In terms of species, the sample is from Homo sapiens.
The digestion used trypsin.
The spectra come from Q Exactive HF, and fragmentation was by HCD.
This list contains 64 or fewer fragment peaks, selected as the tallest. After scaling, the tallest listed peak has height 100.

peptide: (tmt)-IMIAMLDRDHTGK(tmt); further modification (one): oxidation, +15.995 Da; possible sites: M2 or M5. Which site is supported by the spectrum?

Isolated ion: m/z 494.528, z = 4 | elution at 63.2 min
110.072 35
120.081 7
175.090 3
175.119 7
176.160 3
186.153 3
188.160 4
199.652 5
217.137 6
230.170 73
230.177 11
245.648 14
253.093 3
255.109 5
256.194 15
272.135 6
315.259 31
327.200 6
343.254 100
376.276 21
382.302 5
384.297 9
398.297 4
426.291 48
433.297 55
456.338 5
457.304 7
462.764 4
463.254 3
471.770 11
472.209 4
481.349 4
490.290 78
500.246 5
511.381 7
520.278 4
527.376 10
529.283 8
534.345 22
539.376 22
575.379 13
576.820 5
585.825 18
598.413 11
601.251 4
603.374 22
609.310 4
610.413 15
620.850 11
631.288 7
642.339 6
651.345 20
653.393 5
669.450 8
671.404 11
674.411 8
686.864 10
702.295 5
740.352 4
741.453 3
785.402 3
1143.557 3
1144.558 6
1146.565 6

M2 is the modified position, so the peptide reads (tmt)-IM(ox)IAMLDRDHTGK(tmt). Ion evidence (b(2)+ at 490.290, b(3)+ at 603.374 and y(9)++ at 651.345) fits M2, not M5.

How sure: very high
Identified fragments: imm. H (110.072), whole tag (230.170), internal DH (253.093), internal DR (272.135), a(1)+ (315.259), y(4)-H2O++ (327.200), b(1)+ (343.254), y(1)+ (376.276), b(2)-CH4SO+ (426.291), y(2)+ (433.297), y(6)-H2O++ (462.764), y(6)-NH3++ (463.254), y(6)++ (471.770), b(2)+ (490.290), internal LDRD (500.246), y(7)-H2O++ (520.278), y(7)++ (529.283), y(3)+ (534.345), b(3)-CH4SO+ (539.376), a(3)+ (575.379), y(8)-H2O++ (576.820), y(8)++ (585.825), b(3)+ (603.374), b(4)-CH4SO+ (610.413), y(9)-H2O++ (642.339), y(9)++ (651.345), y(4)-H2O+ (653.393), y(4)+ (671.404), b(4)+ (674.411), y(10)++ (686.864), b(5)-CH4SO+ (741.453)